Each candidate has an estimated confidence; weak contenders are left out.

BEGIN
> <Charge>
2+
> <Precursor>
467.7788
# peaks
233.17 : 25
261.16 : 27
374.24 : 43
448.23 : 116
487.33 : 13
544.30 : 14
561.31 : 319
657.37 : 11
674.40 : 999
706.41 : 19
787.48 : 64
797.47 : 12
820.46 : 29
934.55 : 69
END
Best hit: FIILLC[Carbamidomethyl]R
Confidence: 0.85
Other candidates: none of these (prob. 0.15)
Mods: carbamidomethylation on C6; Calculated monoisotopic mass: 933.5470 Da; Precursor error: -4.2 ppm; Backbone bonds with an ion: 4 of 6; Measured neutral mass: 933.543 Da; Residues the ladder does not order: L5-R7
Fragment assignments: 233.17 = a2 | 261.16 = b2 | 374.24 = b3 | 448.23 = y3 | 487.33 = b4 | 561.31 = y4 | 657.37 = y5-17 | 674.40 = y5 | 787.48 = y6 | 934.55 = precursor

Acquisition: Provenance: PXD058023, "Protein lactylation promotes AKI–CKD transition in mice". The sample was obtained from Mus musculus. Experimental condition: material: kidney. Enzyme used for proteolysis: trypsin. MS instrument: timsTOF Pro. Where isotope peaks gave a fragment's charge, it was converted to its singly charged m/z.